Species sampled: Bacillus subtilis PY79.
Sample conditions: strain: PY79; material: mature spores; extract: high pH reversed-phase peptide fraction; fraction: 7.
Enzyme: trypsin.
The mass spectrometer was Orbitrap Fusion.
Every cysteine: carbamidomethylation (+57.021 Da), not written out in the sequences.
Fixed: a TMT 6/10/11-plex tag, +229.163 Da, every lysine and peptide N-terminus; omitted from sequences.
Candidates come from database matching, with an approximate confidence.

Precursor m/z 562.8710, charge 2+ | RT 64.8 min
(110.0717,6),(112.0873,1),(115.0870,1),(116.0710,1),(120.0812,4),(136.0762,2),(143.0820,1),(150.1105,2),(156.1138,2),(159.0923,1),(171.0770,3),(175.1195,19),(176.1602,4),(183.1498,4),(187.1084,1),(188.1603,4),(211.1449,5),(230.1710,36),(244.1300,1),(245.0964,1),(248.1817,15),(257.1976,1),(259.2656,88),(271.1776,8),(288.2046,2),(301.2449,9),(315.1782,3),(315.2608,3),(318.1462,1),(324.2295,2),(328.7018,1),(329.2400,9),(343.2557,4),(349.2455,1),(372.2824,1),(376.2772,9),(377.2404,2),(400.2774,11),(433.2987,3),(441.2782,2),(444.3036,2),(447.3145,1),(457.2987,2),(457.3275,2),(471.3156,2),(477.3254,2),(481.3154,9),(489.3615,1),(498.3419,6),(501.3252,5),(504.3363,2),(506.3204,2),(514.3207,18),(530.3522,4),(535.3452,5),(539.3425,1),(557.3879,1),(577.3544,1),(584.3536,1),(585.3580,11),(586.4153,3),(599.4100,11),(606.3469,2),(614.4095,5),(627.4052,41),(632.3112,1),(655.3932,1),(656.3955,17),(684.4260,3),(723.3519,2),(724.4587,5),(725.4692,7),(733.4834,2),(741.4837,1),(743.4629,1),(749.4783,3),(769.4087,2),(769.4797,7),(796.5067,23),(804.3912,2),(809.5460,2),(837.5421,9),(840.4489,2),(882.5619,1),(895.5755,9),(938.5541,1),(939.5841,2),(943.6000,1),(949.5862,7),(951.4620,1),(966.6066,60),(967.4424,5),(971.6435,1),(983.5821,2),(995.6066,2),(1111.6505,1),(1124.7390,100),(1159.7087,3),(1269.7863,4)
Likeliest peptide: VAGGIPILR
Confidence in the match: 99%
Calculated mass: 1123.7280 Da | Mass error: -0.5 ppm | Share of listed intensity explained: 47% | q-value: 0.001 | From protein: Homoserine dehydrogenase (hom, P19582) | Residues: 132-140
Peak labels:
immonium R-NH3: 112.09
y1: 175.12
tag ion: 230.17
y2-NH3: 271.18
y2: 288.20
a1: 301.24
int(IPI): 324.23
b1: 329.24
a2: 372.28
b2: 400.28
b3: 457.30
y4-NH3: 481.32
y4: 498.34
b4: 514.32
a5: 599.41
b5: 627.41
b6: 724.46
y7: 725.47
y8: 796.51
a7: 809.55
b7: 837.54
precursor: 1124.74